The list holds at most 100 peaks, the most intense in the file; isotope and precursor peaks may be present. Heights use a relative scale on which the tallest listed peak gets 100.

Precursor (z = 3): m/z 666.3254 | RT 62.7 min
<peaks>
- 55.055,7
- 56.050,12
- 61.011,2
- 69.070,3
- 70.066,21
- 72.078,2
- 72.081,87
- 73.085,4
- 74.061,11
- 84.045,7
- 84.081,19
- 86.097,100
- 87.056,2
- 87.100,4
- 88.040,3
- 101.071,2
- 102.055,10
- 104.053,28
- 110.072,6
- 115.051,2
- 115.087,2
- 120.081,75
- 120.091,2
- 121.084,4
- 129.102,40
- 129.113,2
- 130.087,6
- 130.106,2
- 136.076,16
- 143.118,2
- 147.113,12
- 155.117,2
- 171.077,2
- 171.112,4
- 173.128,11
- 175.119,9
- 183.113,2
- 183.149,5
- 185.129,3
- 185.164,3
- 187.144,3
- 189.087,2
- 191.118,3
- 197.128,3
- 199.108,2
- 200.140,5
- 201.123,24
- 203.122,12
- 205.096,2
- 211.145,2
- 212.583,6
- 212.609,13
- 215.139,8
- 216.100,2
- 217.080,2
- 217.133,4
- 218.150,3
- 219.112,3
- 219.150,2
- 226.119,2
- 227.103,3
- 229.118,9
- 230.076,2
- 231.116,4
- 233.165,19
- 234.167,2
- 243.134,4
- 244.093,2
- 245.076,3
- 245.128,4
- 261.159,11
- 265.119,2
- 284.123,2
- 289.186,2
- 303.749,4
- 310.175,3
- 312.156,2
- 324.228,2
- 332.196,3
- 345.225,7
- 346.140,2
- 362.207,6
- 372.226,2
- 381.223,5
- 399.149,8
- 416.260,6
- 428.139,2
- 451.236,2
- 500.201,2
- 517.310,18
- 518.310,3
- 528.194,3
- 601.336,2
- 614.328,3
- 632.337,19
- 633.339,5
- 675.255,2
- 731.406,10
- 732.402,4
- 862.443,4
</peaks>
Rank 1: FITPEGDEFVMVDTAGIR, 0.99
Mods: none | Calculated mass: 1995.9612 Da | Explained intensity: 65% | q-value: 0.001 | Stretches of unproven order: F1-I2, P4-V10, G16-I17
Annotation: 175.12 is y1 +R; 345.23 is y3 +GI; 416.26 is y4 +A; 517.31 is y5 +T; 632.34 is y6 +D; 731.41 is y7 +V; 862.44 is y8 +M; 261.16 is b2 +FI; 362.21 is b3 +T; 614.33 is y6-H2O; 233.17 is a2; 143.12 is internal-GI-CO; 171.11 is internal-GI; 187.14 is internal-IT-CO; 189.09 is internal-DT-CO; 197.13 is internal-IT-H2O; 199.11 is internal-TP; 203.12 is internal-VM-CO; 215.14 is internal-IT; 217.08 is internal-DT; 227.10 is internal-PE; 231.12 is internal-VM; 245.08 is internal-DE; 284.12 is internal-PEG; 346.14 is internal-MVD; 399.15 is internal-PEGD; 528.19 is internal-PEGDE; 70.07 is Imm-P; 72.08 is Imm-V; 74.06 is Imm-T; 84.05 is Imm-E-H2O; 86.10 is Imm-L/I; 88.04 is Imm-D; 102.06 is Imm-E; 104.05 is Imm-M; 120.08 is Imm-F; 129.11 is Imm-R; 73.09 is Imm-V isotope; 87.10 is Imm-L/I isotope; 121.08 is Imm-F isotope; 234.17 is a2 isotope; 518.31 is y5 isotope; 633.34 is y6 isotope; 732.40 is y7 isotope

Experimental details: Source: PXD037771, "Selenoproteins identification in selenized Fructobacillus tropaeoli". The sample under study is from Fructobacillus tropaeoli. The study examines how the lactic acid bacterium Fructobacillus tropaeoli CRL 2034 makes selenoproteins. Cells were grown with 0 or 5 ppm selenium, and their cell-free extracts were separated by size-exclusion chromatography with selenium detection by ICP-MS. The main selenium peak was then digested and analysed by shotgun proteomics. Sample conditions: strain: CRL 2034; material: cell-free extract; medium: MRSf; time: 24 h growth; extract: size-exclusion chromatography selenium peak fraction, trypsin digest. Proteolytic enzyme: trypsin. The instrument was Q Exactive HF, and the fragmentation method was HCD.